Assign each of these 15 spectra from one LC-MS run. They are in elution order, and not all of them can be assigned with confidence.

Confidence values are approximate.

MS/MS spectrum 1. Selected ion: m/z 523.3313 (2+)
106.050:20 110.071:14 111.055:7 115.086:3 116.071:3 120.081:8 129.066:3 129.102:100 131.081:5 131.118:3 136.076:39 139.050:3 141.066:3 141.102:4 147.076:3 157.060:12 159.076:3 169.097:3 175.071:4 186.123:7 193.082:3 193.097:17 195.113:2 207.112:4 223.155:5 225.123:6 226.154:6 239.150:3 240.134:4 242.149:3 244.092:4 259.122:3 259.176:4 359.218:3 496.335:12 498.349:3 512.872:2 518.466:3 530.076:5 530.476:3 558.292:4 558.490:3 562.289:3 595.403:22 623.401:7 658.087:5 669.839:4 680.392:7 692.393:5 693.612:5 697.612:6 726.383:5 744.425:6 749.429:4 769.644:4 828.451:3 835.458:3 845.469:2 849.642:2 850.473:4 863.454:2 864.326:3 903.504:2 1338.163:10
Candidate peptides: unidentified
Measured neutral mass: 1044.648 Da

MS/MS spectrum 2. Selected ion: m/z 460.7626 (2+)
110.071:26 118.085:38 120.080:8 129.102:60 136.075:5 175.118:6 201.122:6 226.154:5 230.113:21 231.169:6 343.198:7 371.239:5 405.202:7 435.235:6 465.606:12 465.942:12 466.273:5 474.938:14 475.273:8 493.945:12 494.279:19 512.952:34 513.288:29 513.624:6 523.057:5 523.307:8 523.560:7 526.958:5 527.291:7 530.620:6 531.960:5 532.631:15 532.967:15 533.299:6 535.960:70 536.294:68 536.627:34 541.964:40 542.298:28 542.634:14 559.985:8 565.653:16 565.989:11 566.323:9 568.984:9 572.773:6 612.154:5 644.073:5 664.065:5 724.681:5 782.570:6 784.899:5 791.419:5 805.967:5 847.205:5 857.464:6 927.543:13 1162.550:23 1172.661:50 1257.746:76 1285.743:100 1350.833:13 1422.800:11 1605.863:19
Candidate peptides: none found
Measured neutral mass: 919.511 Da

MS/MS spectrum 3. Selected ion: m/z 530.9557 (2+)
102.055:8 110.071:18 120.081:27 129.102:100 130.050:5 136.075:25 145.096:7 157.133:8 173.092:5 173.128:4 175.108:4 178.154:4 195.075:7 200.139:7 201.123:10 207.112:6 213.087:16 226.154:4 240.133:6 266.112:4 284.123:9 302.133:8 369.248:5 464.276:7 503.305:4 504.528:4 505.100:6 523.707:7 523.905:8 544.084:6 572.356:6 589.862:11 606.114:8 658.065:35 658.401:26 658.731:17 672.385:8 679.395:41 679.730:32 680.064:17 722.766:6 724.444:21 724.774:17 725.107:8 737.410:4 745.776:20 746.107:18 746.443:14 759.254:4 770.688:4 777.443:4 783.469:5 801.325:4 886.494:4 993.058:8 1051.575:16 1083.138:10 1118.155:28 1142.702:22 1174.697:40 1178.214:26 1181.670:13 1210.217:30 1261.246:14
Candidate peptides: no peptide assigned
Measured neutral mass: 1059.897 Da

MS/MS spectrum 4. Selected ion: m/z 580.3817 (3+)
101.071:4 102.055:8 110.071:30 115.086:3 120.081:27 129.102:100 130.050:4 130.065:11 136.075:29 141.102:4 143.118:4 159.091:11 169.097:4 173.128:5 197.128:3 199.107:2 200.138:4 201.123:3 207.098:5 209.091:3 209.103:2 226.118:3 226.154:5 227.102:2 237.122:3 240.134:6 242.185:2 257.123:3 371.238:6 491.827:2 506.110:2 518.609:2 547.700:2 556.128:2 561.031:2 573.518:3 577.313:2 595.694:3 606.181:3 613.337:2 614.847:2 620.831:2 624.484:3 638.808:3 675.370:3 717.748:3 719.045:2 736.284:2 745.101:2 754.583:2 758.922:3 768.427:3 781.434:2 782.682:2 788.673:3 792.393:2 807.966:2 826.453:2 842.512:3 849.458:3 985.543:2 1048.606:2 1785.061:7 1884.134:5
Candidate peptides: unidentified
Measured neutral mass: 1738.123 Da

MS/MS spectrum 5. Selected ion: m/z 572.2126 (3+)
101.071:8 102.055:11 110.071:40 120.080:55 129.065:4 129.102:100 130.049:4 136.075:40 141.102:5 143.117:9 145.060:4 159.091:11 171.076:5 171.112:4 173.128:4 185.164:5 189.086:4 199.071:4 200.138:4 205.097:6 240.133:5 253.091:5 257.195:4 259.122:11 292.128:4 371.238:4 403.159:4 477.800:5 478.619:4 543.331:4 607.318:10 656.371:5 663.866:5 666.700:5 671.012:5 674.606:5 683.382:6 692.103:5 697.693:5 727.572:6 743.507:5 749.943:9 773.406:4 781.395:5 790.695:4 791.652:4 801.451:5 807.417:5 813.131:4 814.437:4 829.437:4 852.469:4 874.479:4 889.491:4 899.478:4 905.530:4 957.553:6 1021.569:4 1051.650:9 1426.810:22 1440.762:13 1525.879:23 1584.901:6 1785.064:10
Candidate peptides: unidentified
Measured neutral mass: 1713.616 Da

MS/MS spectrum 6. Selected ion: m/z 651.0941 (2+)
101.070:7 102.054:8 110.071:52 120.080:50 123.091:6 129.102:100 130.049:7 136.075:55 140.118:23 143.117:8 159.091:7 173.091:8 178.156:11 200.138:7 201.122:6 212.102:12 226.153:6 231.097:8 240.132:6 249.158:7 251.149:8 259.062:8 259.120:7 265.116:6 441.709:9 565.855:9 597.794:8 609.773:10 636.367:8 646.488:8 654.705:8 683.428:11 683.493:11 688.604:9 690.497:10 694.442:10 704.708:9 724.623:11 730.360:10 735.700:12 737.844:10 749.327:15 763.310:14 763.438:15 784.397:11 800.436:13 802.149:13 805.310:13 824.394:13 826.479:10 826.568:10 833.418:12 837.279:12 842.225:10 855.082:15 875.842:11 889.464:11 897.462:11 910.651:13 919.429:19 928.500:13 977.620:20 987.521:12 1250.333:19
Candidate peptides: no confident match
Measured neutral mass: 1300.174 Da

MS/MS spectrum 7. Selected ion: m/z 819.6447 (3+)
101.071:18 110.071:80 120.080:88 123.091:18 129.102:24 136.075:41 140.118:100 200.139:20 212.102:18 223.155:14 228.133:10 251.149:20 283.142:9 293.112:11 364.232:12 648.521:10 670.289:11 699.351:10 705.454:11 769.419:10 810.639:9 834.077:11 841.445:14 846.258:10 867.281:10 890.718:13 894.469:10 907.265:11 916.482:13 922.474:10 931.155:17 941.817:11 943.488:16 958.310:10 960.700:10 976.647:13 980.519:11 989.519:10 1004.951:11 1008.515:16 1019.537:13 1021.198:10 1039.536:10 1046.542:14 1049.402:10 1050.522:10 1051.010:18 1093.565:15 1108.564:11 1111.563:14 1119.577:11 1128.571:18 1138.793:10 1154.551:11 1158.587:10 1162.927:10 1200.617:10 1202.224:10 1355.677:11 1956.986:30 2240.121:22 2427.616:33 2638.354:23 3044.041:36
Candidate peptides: unidentified
Measured neutral mass: 2455.912 Da

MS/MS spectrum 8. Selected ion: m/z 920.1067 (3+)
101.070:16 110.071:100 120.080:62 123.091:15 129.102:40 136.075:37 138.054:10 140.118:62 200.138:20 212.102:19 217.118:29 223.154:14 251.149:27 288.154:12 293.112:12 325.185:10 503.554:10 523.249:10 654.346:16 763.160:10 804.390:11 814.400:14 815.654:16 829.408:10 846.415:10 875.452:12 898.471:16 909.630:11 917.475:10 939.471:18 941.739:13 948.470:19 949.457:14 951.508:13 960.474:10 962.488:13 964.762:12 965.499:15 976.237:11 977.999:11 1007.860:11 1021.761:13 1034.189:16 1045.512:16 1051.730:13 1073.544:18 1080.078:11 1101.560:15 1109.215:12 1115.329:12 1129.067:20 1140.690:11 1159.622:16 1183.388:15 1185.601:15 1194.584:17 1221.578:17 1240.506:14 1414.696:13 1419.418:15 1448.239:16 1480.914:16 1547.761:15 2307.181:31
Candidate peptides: none found
Measured neutral mass: 2757.298 Da

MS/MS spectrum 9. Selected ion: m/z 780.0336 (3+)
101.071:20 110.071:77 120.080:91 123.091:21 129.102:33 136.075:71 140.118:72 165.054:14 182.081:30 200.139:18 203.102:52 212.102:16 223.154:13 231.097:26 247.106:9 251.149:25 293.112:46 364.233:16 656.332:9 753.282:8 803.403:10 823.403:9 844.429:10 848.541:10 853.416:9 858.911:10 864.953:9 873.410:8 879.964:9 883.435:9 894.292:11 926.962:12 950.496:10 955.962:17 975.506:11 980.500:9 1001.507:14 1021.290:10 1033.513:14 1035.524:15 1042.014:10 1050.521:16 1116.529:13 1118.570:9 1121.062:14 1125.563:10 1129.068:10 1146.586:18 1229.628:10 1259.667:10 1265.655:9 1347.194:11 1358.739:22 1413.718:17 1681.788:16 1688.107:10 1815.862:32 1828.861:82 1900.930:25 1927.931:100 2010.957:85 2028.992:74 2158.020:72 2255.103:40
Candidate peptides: no peptide assigned
Measured neutral mass: 2337.079 Da

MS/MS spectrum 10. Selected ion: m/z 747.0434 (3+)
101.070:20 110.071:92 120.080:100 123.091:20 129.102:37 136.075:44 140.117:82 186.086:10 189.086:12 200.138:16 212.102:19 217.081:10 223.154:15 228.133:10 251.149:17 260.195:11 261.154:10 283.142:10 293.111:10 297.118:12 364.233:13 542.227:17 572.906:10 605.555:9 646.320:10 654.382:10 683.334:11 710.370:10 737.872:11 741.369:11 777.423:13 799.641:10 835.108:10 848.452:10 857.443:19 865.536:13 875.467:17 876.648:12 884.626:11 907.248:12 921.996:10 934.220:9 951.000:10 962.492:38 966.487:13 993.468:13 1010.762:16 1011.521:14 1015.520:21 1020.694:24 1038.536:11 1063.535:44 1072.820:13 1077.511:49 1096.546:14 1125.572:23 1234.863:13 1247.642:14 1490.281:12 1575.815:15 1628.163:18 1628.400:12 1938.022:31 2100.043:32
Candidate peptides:
* SEFKLELDDVTSNMEQIIK, high
Matched intensity: 29%; Measured neutral mass: 2238.108 Da
Fragment annotation: Imm-F = 120.080 | b9+ = 1077.511 | y9+ = 1063.535 | b8+ = 962.492 | y1-H2O+ = 129.102 | Imm-Q = 101.070 | y7-H2O+ = 857.443 | y7+ = 875.467 | a2+ = 189.086 | p-NH3+++ = 741.369 | y2+ = 260.195 | b2+ = 217.081

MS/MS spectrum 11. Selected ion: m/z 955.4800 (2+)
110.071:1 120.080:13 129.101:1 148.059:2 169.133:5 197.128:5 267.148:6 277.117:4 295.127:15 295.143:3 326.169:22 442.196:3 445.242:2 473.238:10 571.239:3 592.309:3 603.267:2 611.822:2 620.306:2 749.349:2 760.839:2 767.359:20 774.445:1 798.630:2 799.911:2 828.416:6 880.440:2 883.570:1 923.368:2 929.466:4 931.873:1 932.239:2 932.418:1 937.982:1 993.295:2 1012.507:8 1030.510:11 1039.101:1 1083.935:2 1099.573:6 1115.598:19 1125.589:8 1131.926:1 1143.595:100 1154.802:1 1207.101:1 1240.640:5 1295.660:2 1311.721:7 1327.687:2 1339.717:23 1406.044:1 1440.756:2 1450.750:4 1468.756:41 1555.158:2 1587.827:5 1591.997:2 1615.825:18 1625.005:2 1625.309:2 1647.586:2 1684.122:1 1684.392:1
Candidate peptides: unassigned
Measured neutral mass: 1908.945 Da

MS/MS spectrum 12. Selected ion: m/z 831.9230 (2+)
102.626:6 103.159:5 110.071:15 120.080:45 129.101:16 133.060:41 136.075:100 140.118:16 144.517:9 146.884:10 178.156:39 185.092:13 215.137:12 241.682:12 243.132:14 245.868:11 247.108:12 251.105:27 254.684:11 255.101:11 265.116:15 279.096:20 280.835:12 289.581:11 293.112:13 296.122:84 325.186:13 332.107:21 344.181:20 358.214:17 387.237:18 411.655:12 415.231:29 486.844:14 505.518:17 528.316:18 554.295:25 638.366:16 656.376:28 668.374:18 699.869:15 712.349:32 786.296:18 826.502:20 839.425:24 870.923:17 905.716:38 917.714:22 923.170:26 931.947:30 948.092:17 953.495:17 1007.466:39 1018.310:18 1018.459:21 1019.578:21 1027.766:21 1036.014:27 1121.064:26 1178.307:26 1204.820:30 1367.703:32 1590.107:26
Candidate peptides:
* GPFLIQPDGVTLEYN, high
Matched intensity: 36%; Measured neutral mass: 1661.831 Da
Fragment annotation: Imm-Y = 136.075 | y2+ = 296.122 | Imm-F = 120.080 | y1+ = 133.060 | y9+ = 1007.466 | b13+ = 1367.703 | b4+ = 415.231 | b6+ = 656.376 | internal-TLE = 344.181 | y2-NH3+ = 279.096 | b5+ = 528.316 | a4+ = 387.237 | internal-PFL = 358.214 | b6-H2O+ = 638.366

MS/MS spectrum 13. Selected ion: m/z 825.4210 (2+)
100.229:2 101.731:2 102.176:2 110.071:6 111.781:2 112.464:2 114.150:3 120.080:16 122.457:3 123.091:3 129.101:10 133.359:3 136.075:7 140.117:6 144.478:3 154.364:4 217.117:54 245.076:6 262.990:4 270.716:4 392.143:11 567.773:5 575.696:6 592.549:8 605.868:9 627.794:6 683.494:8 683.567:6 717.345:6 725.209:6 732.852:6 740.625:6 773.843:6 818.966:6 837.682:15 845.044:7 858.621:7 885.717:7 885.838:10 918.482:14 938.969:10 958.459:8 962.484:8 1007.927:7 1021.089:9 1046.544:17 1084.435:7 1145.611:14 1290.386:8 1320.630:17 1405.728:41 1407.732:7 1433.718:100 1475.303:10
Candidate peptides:
* EDFIVWMRTAALPT, high
Matched intensity: 49%; Organism: Bos taurus; Measured neutral mass: 1648.827 Da
Fragment annotation: b12+ = 1433.718 | y2+ = 217.117 | a12+ = 1405.728 | b11+ = 1320.630 | y9+ = 1046.544 | Imm-F = 120.080 | y10+ = 1145.611 | b3+ = 392.143 | b2+ = 245.076

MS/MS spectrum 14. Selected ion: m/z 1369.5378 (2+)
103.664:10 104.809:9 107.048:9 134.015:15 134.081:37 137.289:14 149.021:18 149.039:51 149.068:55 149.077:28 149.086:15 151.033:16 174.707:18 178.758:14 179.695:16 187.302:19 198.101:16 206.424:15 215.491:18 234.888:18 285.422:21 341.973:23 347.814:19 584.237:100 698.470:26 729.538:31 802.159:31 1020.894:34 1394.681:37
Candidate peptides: unassigned
Measured neutral mass: 2737.061 Da

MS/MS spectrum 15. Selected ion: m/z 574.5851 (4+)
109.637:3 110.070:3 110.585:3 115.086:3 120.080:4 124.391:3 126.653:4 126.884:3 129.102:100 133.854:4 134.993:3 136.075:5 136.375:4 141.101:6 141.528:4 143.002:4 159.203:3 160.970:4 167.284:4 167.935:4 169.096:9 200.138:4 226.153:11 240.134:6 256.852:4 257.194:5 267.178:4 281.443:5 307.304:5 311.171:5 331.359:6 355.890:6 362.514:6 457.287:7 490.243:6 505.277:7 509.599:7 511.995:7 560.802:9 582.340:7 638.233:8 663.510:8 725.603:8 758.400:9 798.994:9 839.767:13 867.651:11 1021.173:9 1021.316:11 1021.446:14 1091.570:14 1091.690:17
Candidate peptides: no confident match
Measured neutral mass: 2294.311 Da

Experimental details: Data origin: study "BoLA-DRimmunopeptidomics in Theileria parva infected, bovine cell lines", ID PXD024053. Sample species: Bos taurus. The peptides were measured without protease digestion.